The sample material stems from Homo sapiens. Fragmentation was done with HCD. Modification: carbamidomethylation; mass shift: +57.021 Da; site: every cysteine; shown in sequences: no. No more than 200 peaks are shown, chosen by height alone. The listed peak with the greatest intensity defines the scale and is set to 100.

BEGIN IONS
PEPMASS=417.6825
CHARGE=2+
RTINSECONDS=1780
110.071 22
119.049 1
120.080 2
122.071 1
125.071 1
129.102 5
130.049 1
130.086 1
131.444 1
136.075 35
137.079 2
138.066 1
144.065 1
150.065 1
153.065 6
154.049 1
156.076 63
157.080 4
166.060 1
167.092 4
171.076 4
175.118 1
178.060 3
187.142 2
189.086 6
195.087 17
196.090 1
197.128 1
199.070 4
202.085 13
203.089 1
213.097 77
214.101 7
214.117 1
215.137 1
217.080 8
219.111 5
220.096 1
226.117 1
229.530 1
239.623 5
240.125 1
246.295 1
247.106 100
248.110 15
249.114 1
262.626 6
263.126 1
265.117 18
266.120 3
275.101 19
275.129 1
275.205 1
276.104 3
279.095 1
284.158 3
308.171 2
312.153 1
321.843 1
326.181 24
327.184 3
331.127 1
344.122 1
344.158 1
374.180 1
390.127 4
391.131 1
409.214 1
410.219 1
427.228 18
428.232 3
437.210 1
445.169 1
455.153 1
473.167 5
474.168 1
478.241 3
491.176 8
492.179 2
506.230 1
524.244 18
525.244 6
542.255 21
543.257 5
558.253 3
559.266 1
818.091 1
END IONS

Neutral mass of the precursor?
First m/z − 1.00728, then × 2: 833.350 Da.

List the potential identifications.
- EYDTLGH	99%

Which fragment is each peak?
213.097	y2+
156.076	y1+
136.075	imm. Y
326.181	y3+
110.071	imm. H
542.255	y5+
275.101	b2-H2O+
524.244	y5-H2O+
265.117	a2+
427.228	y4+
195.087	y2-H2O+
491.176	b4-H2O+
217.080	int(DT)
214.101	y2+ isotope
189.086	int(DT-CO)
262.626	y5-H2O++
525.244	y5-H2O+ isotope
543.257	y5+ isotope
390.127	b3-H2O+
157.080	y1+ isotope
199.070	int(DT-H2O)
266.120	a2+ isotope
428.232	y4+ isotope
327.184	y3+ isotope
276.104	b2-H2O+ isotope
492.179	b4-H2O+ isotope
137.079	imm. Y isotope
308.171	y3-H2O+
187.142	int(TL-CO)
409.214	y4-H2O+
196.090	y2-H2O+ isotope
263.126	y5-H2O++ isotope
344.158	y6-H2O++
279.095	int(YD)
391.131	b3-H2O+ isotope
138.066	y1-H2O+
214.117	y4++
197.128	int(TL-H2O)
215.137	int(TL)

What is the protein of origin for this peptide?
DnaJ homolog subfamily B member 9 (DNAJB9, Q9UBS3), residues 85 to 91.